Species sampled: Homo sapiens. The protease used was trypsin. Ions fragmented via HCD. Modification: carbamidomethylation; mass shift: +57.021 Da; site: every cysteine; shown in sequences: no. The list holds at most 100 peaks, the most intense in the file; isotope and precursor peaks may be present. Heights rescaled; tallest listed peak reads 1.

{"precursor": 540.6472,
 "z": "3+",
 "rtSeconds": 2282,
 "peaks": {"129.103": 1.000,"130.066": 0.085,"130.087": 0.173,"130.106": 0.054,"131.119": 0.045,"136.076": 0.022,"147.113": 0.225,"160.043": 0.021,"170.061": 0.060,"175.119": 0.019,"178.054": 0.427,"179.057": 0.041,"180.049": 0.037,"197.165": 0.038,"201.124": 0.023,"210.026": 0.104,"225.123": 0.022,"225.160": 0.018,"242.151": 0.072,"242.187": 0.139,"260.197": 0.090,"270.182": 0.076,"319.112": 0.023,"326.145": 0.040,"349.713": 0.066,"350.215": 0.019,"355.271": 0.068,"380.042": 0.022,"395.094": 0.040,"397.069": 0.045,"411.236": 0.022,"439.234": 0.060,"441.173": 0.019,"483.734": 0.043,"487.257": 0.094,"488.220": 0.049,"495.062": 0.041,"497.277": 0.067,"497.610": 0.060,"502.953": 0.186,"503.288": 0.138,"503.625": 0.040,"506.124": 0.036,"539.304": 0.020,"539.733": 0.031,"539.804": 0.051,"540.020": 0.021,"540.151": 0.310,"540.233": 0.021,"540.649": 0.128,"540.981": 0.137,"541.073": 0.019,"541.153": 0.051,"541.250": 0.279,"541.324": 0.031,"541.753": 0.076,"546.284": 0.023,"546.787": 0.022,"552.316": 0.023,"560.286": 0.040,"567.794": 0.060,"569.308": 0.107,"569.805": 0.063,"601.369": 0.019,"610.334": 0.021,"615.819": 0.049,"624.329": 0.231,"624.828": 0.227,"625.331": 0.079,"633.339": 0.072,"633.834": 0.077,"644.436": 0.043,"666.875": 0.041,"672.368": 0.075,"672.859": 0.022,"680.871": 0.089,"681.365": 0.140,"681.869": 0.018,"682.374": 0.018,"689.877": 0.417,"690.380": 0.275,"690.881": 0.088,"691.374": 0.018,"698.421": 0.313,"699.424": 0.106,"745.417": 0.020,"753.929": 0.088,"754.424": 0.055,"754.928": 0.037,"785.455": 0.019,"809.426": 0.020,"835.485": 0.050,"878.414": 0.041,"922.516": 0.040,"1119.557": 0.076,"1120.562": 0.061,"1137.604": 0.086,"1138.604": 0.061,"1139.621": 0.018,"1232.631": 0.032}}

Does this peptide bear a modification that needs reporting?
Modifications to report: none.

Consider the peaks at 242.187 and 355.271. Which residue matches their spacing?
The gap is 113.084, which matches leucine or isoleucine (L/I), residue mass 113.084.

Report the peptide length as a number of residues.
14 residues.

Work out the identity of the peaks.
129.103  y1-H2O
130.087  y1-NH3
130.106  y1-H2O isotope
147.113  y1
225.160  b2-NH3
242.151  internal-LQ
242.187  b2
260.197  y2
326.145  internal-PNN
349.713  y6++
350.215  y6++ isotope
355.271  b3
439.234  internal-PNNL
502.953  y13+++
503.288  y13+++ isotope
503.625  y13+++ 2nd isotope
540.649  prec+++
540.981  prec+++ isotope
552.316  internal-PNNLL
569.308  y10++
569.805  y10++ isotope
601.369  y5
615.819  b11-NH3++
624.329  b11++
624.828  b11++ isotope
625.331  b11++ 2nd isotope
633.339  y11++
680.871  b12++
681.365  y12-NH3++
681.869  y12-NH3++ isotope
682.374  y12-NH3++ 2nd isotope
689.877  y12++
690.380  y12++ isotope
690.881  y12++ 2nd isotope
698.421  y6
699.424  y6 isotope
745.417  y13-NH3++
753.929  y13++
785.455  b7
835.485  y7
922.516  b8
1137.604  y10
1138.604  y10 isotope

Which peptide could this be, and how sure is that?
IKLQSTNHPNNLLK (prob. 0.99)